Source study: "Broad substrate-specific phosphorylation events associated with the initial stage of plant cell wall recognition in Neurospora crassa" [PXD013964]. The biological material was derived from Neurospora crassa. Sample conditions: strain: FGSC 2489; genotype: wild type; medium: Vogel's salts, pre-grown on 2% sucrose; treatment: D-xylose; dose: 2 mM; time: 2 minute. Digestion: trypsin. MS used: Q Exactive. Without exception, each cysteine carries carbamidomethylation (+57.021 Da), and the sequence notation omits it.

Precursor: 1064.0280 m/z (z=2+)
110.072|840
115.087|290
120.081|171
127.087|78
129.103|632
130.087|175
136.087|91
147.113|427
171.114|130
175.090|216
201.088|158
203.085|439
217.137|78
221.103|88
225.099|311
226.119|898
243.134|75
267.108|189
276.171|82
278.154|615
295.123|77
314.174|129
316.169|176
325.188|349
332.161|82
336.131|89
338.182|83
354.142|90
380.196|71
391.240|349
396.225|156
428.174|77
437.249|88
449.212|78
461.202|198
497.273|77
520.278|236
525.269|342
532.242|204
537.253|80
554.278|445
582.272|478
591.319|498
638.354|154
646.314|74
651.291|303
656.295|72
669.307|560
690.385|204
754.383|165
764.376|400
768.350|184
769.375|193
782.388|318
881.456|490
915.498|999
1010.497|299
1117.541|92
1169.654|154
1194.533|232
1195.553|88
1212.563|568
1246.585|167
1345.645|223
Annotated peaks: 147.113 -> y1 +K, 278.154 -> y2 +M, 391.240 -> y3 +I, 520.278 -> y4 +E, 591.319 -> y5 +A, 690.385 -> y6 +V, 915.498 -> y8 +PQ, 1246.585 -> y11 +ESD, 203.085 -> b2 +AM, 316.169 -> b3 +L, 582.272 -> b5 +EH, 669.307 -> b6 +S, 782.388 -> b7 +L, 881.456 -> b8 +V, 1010.497 -> b9 +E, 1212.563 -> b11 +SD, 129.103 -> y1-H2O, 130.087 -> y1-NH3, 651.291 -> b6-H2O, 764.376 -> b7-H2O, 1194.533 -> b11-H2O, 175.090 -> a2, 554.278 -> a5, 171.114 -> VA internal, 201.088 -> AE internal, 225.099 -> HS internal, 226.119 -> PQ internal, 243.134 -> LE internal, 267.108 -> EH internal, 314.174 -> AEI internal, 325.188 -> PQV internal, 336.131 -> EHS-H2O internal, 338.182 -> HSL internal, 354.142 -> EHS internal, 380.196 -> LEH internal, 396.225 -> PQVA internal, 437.249 -> HSLV internal, 525.269 -> PQVAE internal, 638.354 -> PQVAEI internal, 110.072 -> Imm-H
Proposed sequence: AMLEHSLVESDPQVAEIMK, very high
PTMs: none
Chemical formula: C91H151N23O31S2
Calculated mass: 2126.0388 Da
Error: +1.3 ppm
Cleavages seen: 14 of 18
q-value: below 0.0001
Species: Neurospora crassa
Order not fixed by the main ion series: A1-M2, E4-H5, S10-D11, P12-Q13